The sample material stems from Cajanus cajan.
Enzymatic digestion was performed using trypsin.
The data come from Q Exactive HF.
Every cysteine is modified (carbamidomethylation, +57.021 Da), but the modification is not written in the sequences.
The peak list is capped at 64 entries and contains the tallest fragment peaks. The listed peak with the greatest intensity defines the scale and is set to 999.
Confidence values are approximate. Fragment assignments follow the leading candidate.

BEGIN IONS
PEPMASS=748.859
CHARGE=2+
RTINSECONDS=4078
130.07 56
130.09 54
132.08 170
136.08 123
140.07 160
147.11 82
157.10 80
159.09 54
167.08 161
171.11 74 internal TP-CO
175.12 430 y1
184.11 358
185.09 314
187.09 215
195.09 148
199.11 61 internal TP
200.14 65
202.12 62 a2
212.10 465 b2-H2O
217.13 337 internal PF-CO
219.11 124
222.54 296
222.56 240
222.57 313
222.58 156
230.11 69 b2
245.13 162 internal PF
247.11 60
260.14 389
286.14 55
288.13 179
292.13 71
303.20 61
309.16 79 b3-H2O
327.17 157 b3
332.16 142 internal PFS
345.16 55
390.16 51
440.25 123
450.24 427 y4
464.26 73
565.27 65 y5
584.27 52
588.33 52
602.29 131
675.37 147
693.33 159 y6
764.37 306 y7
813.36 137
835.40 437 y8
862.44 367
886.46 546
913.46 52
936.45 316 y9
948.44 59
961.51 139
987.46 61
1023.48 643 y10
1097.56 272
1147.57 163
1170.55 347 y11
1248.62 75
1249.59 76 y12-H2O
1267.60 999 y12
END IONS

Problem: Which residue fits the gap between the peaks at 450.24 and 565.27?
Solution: A gap of 115.03 fits aspartate (D), residue mass 115.03.

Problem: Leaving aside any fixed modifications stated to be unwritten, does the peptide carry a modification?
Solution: None to report.

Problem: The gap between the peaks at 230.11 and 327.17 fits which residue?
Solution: The residue mass of proline (P) is 97.05, which matches the gap of 97.06.

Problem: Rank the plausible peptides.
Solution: QTPFSTAAQDAGFR (0.99)

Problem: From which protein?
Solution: Protein phosphatase (KK1_004878, A0A151TZ19), residues 393 to 406.

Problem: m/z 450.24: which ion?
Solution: That's y4 at m/z 450.24, in other words the last 4 residues (AGFR), charge 1+.